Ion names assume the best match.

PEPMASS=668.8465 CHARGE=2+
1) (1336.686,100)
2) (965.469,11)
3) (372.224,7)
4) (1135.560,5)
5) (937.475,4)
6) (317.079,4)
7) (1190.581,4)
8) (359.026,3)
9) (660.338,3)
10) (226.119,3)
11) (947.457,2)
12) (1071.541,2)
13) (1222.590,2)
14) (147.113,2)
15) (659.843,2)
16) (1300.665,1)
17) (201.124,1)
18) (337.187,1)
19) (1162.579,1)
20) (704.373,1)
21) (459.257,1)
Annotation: y1 147.11, y3 372.22, y4 459.26, b6 704.37, b9 965.47, b11 1190.58, y11-H2O 1162.58, b9-H2O 947.46, a9 937.48, prec-H2O²⁺ 659.84, prec-NH3²⁺ 660.34, prec 1336.69
Suggested sequence: RYPSSISSSPQK (confidence 90%)
PTMs: none
Formula: C57H93N17O20
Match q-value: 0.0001
Residues the ladder does not order: R1-I6, P10-Q11

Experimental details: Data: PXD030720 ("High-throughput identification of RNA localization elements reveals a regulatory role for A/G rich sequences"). Organism: Mus musculus. Recorded for this sample: material: RNA pull-down eluate from differentiated neuronal cell lysate; extract: desthiobiotinylated RNA affinity purification. Digestion enzyme: trypsin. Spectra from Q Exactive HF. Processing: isotope clusters collapsed and converted to charge 1; other peaks left as measured.